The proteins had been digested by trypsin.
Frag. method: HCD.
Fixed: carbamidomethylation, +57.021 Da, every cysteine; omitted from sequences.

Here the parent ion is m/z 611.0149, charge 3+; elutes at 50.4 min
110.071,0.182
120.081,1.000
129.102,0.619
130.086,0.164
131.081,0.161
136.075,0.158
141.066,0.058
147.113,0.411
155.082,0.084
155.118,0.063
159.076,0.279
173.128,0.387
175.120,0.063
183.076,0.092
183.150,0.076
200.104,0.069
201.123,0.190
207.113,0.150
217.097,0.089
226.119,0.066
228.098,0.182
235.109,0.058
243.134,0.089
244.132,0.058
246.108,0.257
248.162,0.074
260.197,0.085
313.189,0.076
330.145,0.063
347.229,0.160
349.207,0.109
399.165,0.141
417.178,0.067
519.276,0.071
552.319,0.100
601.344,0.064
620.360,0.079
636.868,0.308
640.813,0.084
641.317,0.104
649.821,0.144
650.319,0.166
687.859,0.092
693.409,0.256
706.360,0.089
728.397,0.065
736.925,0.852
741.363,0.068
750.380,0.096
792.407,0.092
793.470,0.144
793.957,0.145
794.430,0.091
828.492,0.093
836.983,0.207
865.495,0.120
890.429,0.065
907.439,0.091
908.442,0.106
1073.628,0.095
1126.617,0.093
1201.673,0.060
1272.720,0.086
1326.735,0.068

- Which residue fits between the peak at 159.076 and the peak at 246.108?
  Observed difference: 87.032. Matching residue: serine (S). Residue mass: 87.032.

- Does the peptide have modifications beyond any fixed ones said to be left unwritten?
  Nope.

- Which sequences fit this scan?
  1. TGSISLAQTQDRLISLK: 99%

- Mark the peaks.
  129.102 y1-H2O, 130.086 y1-NH3, 131.081 a2, 141.066 b2-H2O, 147.113 y1, 159.076 b2, 173.128 int(SI-CO), 200.104 int(AQ), 201.123 int(SI), 228.098 b3-H2O, 246.108 b3, 260.197 y2, 313.189 int(LAQ), 347.229 y3, 601.344 y10^2, 636.868 y11^2, 693.409 y12^2, 736.925 y13^2, 793.470 y14^2, 836.983 y15^2, 865.495 y16^2, 1073.628 y9, 1272.720 y11

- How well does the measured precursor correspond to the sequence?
  Calc. m/z 611.0143, error +1.0 ppm.

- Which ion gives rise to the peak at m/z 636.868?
  The peak at m/z 636.868 is y11^2: the last 11 residues (AQTQDRLISLK), charge 2+.